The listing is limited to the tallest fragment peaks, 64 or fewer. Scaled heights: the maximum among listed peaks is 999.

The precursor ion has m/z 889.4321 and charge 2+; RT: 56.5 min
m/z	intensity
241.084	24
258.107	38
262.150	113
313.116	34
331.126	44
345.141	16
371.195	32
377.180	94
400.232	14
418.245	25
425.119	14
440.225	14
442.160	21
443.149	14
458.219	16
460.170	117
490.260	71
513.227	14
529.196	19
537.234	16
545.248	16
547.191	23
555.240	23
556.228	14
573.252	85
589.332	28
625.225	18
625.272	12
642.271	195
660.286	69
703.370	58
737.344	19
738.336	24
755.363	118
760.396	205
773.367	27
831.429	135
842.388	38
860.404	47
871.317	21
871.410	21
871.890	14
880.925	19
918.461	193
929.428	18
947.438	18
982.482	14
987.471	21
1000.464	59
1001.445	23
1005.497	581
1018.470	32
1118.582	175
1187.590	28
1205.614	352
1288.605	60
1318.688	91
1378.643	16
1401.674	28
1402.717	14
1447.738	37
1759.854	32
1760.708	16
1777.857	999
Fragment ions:
y2+ 262.15
y3+ 377.18
y4+ 490.26
y5+ 589.33
y6+ 703.37
y7+ 760.40
y8+ 831.43
y9+ 918.46
y10+ 1005.50
y11+ 1118.58
y12+ 1205.61
y13+ 1318.69
y14+ 1447.74
b3+ 331.13
b4+ 460.17
b5+ 573.25
b6+ 660.29
b7+ 773.37
b8+ 860.40
b9+ 947.44
b10+ 1018.47
b13+ 1288.61
b14+ 1401.67
y10-H2O+ 987.47
y12-H2O+ 1187.59
b3-H2O+ 313.12
b4-H2O+ 442.16
b4-NH3+ 443.15
b5-H2O+ 555.24
b5-NH3+ 556.23
b6-H2O+ 642.27
b7-H2O+ 755.36
b8-H2O+ 842.39
b9-H2O+ 929.43
b10-H2O+ 1000.46
b10-NH3+ 1001.45
precursor-NH3++ 880.93
precursor+ 1777.86
internal QE 258.11
internal SQE 345.14
internal QEL 371.20
Peptide candidates: {"DSQELSISSAGNVLDSR": "secure"}
PTMs: none | Molecular formula: C71H120N22O31 | Theoretical neutral mass: 1776.8490 Da | Error: +0.4 ppm | Matched intensity: 91% | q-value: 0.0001 | Neutral mass: 1776.850 Da

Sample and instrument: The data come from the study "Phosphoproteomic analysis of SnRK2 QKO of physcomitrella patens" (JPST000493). The sample: organism: Physcomitrella patens. Peptides were produced with trypsin as the protease. The instrument in this experiment was TripleTOF 5600.